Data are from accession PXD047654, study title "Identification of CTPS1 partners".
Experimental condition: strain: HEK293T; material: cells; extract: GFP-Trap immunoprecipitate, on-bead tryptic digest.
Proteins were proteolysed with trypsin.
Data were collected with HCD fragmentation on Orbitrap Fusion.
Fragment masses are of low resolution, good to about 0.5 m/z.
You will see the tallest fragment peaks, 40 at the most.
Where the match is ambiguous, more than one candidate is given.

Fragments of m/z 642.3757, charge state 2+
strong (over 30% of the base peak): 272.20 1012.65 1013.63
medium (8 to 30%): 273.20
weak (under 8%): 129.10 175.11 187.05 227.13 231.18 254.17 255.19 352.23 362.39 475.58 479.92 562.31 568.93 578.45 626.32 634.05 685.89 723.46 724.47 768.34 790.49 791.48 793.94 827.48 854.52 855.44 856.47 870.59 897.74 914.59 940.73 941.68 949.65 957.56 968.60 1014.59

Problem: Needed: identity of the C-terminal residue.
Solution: It is arginine (R).

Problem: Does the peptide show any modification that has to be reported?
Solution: The answer is no.

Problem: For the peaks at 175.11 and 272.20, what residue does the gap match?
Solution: A gap of 97.09 fits proline (P), residue mass 97.05.

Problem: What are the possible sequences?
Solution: VARTIGISVDPR, 99%

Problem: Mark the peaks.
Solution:
b10 1012.65
y2 272.20
b10 isotope 1013.63
y1 175.11
y9-17 940.73
y2-17 255.19
y9-17 isotope 941.68

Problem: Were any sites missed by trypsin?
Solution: It contains 1, located after R3.

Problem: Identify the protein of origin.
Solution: Large ribosomal subunit protein eL13 (RPL13, P26373), residues 90 to 101.

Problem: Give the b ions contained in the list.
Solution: b10.

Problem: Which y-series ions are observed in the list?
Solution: y1 and y2.